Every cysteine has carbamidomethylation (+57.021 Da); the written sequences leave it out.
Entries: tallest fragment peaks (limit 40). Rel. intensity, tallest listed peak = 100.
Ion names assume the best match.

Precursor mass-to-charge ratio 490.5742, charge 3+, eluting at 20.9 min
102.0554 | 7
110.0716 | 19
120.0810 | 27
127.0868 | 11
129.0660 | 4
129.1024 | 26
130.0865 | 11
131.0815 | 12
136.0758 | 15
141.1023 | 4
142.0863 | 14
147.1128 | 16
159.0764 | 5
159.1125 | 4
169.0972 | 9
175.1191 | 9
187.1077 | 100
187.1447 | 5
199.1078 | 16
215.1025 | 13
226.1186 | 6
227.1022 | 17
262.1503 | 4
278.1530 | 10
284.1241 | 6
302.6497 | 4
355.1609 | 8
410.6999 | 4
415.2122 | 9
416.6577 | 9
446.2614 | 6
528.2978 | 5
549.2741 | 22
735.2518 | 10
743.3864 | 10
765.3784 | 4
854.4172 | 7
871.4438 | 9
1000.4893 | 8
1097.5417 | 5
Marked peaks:
147.1128	y1
278.1530	y2
415.2122	y3
528.2978	y4
743.3864	y6
871.4438	y7
1000.4893	y8
1097.5417	y9
549.2741	y9^2
215.1025	b2
129.1024	y1-H2O
130.0865	y1-NH3
854.4172	y7-NH3
284.1241	b3-H2O
355.1609	b4-H2O
187.1077	a2
131.0815	SA-CO internal
141.1023	AP-CO internal
159.0764	SA internal
169.0972	AP internal
199.1078	PE-CO internal
227.1022	PE internal
102.0554	immonium E
110.0716	immonium H
Ranking:
1. DVSAPEQSQLHMK (confidence 99%)
Modified residues: none | Mass error: +1.9 ppm | Bond coverage: 9 of 12 | Protein match: Cat eye syndrome critical region protein 5 (EmuJ_000771600, A0A068YD55) | Location: 343-355 | Protein's organism: Echinococcus multilocularis | Observed mass: 1468.701 Da | Stretches of unproven order: D1-V2, S3-A4, S8-Q9

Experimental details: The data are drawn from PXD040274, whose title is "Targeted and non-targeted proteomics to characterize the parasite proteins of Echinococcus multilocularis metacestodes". The analysed material came from Echinococcus multilocularis. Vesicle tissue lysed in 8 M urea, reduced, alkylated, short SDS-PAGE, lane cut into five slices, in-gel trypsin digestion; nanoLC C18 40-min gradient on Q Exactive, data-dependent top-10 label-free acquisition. The protease here was trypsin. For these spectra the fragmentation method was HCD.